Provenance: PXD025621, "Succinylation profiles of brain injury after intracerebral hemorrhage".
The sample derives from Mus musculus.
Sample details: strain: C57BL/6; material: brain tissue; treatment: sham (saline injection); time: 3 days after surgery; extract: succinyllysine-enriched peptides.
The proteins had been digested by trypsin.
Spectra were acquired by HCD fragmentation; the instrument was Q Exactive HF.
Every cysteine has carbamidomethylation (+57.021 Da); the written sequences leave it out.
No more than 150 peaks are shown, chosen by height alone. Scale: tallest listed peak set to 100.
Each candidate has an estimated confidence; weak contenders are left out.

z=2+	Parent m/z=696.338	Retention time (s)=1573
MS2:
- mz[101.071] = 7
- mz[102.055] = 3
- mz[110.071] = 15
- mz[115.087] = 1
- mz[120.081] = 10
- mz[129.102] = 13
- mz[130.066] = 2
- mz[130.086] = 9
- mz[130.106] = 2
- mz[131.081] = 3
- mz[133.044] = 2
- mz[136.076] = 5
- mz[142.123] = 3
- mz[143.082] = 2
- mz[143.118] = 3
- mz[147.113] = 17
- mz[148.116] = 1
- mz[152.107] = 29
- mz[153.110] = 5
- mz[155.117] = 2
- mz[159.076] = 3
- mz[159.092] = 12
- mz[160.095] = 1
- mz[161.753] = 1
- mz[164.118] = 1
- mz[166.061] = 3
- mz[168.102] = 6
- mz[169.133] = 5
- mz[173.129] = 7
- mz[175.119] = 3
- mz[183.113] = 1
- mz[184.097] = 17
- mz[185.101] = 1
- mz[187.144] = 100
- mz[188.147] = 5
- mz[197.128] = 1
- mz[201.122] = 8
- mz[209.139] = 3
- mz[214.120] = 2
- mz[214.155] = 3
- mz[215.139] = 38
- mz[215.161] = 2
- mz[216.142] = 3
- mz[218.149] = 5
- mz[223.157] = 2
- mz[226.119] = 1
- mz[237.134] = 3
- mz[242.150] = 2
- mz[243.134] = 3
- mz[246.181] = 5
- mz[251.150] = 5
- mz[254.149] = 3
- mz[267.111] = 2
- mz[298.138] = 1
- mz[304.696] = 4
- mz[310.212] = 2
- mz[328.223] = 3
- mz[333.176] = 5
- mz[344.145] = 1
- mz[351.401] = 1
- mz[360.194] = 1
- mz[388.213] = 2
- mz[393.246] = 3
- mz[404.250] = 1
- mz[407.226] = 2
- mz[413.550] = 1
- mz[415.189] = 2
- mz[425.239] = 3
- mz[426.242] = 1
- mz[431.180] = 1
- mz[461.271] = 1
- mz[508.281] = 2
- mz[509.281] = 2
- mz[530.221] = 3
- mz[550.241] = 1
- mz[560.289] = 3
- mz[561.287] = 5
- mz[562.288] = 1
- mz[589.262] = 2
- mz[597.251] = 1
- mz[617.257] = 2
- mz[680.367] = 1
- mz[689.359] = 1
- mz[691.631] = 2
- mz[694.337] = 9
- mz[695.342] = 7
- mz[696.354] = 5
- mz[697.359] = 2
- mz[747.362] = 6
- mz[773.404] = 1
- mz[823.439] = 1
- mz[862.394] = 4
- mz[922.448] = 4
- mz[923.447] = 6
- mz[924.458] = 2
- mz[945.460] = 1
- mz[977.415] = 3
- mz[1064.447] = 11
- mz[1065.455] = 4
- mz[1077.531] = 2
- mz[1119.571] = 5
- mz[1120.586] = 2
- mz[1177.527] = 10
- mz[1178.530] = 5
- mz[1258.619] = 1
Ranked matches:
#1 TILSDDWK[Succinyl]DAK (almost certain)
Mods: succinylation on K8 | Chemical formula: C61H94N14O23 | Backbone bonds with an ion: 9 of 10 | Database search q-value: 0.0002 | From protein: Contactin-1 (Cntn1, P12960) | Protein's organism: Mus musculus | Neutral mass: 1390.661 Da
Marked peaks: 129.102 -> y_1-18; 130.086 -> y_1-17; 130.106 -> y_1-18+i; 147.113 -> y_1; 148.116 -> y_1+i; 159.092 -> immonium W; 160.095 -> immonium W+i; 187.144 -> a_2; 188.147 -> a_2+i; 197.128 -> b_2-18; 201.122 -> y_2-17; 215.139 -> b_2; 216.142 -> b_2+i; 218.149 -> y_2; 310.212 -> b_3-18; 328.223 -> b_3; 333.176 -> y_3; 344.145 -> internal K[Succinyl]D; 530.221 -> internal DWK[Succinyl]; 561.287 -> y_4; 562.288 -> y_4+i; 589.262 -> y_9^2; 747.362 -> y_5; 862.394 -> y_6; 977.415 -> y_7; 1064.447 -> y_8; 1065.455 -> y_8+i; 1177.527 -> y_9; 1178.530 -> y_9+i